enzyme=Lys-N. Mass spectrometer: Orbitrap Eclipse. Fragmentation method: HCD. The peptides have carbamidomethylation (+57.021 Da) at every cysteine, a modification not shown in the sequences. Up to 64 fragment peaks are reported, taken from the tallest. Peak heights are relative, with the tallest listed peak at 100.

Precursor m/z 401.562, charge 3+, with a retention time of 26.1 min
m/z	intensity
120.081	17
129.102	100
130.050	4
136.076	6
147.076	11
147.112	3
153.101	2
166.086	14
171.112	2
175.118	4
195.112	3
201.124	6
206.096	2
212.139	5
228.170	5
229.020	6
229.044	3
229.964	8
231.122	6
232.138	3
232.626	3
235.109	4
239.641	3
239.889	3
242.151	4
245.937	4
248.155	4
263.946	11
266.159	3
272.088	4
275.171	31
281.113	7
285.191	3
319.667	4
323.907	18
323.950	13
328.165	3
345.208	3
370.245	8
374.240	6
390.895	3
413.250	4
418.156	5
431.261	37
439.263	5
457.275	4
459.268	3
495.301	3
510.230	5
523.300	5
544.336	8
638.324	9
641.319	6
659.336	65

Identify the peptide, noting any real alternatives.
KLQSSDLGVKQ 99%

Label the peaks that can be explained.
147.076 is y1, 275.171 is y2, 374.240 is y3, 431.261 is y4, 370.245 is b3, 457.275 is b4, 659.336 is b6, 130.050 is y1-NH3, 413.250 is y4-H2O, 439.263 is b4-H2O, 641.319 is b6-H2O, 285.191 is internal GVK, 418.156 is internal QSSD

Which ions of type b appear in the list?
b3, b4 and b6.

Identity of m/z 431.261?
Identity of m/z 431.261: y4 - the last 4 residues (GVKQ), charge 1+.

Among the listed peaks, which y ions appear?
y1, y2, y3 and y4.